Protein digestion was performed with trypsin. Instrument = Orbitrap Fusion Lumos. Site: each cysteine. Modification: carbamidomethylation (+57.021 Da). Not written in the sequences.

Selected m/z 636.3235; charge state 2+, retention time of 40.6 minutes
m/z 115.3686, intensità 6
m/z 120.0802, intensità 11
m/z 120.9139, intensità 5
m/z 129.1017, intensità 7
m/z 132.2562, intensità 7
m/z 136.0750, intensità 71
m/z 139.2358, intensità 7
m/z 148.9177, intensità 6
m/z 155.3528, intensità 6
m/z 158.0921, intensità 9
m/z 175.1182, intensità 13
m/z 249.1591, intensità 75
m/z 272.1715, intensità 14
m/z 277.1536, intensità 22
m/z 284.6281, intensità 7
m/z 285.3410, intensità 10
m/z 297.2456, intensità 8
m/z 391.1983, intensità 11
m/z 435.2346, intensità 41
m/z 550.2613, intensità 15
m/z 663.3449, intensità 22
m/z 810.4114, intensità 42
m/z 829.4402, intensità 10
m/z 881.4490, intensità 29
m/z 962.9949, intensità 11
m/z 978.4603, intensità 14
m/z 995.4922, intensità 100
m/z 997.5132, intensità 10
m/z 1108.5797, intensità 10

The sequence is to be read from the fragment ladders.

Precursor (2+) at m/z 636.3235: neutral mass 1270.632 Da.

y series from the C-terminal end, starting value H2O + H+ (19.018):
y1 175.1182: +156.1004 = R
y2 272.1715: +97.0533 = P
y3 435.2346: +163.0631 = Y
y4 550.2613: +115.0267 = D
y5 663.3449: +113.0836 = L/I
y6 810.4114: +147.0665 = F
y7 881.4490: +71.0376 = A
y8 995.4922: +114.0432 = N
y9 1108.5797: +113.0875 = L/I
Between the last y ion and the whole peptide (MH+): 163.06 = Y

b series, read from the N-terminus, beginning at a proton (1.007):
b2 277.1536: +276.1463 = maybe L/I + Y; order not shown
b3 391.1983: +114.0447 = N

The matched peptide reads YINAFIDYPR and has a calculated mass of 1270.635 Da. These steps cannot tell L from I.

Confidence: very high, 99%
Annotated peaks: Imm-F at 120.08; Imm-Y at 136.08; y1-NH3 at 158.09; y1 at 175.12; a2 at 249.16; y2 at 272.17; b2 at 277.15; b3 at 391.20; y3 at 435.23; y4 at 550.26; y5 at 663.34; y6 at 810.41; y7 at 881.45; y8-NH3 at 978.46; y8 at 995.49; y9 at 1108.58